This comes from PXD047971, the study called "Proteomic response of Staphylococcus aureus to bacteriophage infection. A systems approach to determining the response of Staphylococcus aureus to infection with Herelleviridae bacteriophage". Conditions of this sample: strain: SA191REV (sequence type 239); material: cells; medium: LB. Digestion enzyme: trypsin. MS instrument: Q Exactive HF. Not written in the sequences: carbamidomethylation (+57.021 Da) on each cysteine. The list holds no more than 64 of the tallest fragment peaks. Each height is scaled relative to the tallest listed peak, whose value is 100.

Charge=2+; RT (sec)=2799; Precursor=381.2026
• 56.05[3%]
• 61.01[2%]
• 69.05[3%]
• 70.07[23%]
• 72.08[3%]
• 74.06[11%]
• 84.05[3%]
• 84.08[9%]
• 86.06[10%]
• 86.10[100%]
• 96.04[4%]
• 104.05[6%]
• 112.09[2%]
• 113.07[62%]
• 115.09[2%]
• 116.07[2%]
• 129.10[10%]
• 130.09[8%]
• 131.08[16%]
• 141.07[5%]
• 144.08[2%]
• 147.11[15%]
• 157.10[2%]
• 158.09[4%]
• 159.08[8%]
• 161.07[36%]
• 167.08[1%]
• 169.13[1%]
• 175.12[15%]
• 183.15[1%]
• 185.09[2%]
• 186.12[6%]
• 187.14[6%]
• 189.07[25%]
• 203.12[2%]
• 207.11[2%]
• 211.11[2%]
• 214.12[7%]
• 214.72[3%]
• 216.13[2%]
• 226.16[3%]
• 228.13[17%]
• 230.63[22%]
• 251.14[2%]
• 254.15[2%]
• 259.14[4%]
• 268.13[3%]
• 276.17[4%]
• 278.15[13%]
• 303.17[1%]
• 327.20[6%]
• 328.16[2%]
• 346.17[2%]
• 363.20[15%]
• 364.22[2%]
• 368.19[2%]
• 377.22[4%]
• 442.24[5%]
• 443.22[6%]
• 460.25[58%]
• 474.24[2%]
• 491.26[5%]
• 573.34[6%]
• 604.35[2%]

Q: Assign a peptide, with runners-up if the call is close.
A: GMLPSTR
ID confidence: 0.99

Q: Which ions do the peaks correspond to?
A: 70.07 is immonium P | 74.06 is immonium T | 86.10 is immonium L/I | 104.05 is immonium M | 112.09 is immonium R-17 | 157.10 is internal-PS-28 | 158.09 is y1-17 | 161.07 is a2 | 167.08 is internal-PS-18 | 175.12 is y1 | 185.09 is internal-PS | 189.07 is b2 | 230.63 is y4^2+ | 259.14 is y2-17 | 276.17 is y2 | 346.17 is y3-17 | 363.20 is y3 | 442.24 is y4-18 | 443.22 is y4-17 | 460.25 is y4 | 573.34 is y5

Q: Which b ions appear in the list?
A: b2.